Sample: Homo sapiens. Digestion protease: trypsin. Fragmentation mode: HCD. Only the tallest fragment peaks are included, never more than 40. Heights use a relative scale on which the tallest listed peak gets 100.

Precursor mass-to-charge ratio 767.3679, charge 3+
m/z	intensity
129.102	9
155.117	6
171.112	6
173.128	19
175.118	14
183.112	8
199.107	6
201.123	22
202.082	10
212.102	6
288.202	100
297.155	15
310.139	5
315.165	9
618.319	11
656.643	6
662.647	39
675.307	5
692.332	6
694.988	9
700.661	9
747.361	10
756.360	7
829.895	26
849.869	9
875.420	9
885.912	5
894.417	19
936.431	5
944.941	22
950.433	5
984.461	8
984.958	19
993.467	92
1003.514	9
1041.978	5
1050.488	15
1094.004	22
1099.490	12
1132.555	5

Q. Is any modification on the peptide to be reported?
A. No reportable modification.

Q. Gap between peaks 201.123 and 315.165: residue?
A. Observed 114.042, residue mass 114.043, matched to asparagine (N).

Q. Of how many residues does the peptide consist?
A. It has 19 residues.

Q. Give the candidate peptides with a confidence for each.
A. ISNPTEFQNHEKQESQDLR
Probability: 0.99

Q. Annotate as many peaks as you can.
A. 175.118 (y1+), 288.202 (y2+), 618.319 (y5+), 747.361 (y6+), 875.420 (y7+), 1003.514 (y8+), 1132.555 (y9+), 692.332 (y11++), 756.360 (y12++), 829.895 (y13++), 894.417 (y14++), 944.941 (y15++), 993.467 (y16++), 662.647 (y16+++), 1050.488 (y17++), 700.661 (y17+++), 1094.004 (y18++), 201.123 (b2+), 315.165 (b3+), 885.912 (y14-NH3++), 936.431 (y15-NH3++), 984.461 (y16-H2O++), 984.958 (y16-NH3++), 1041.978 (y17-NH3++), 183.112 (b2-H2O+), 297.155 (b3-H2O+), 173.128 (a2+), 171.112 (PT-CO internal), 199.107 (PT internal), 202.082 (SN internal), 212.102 (NP internal)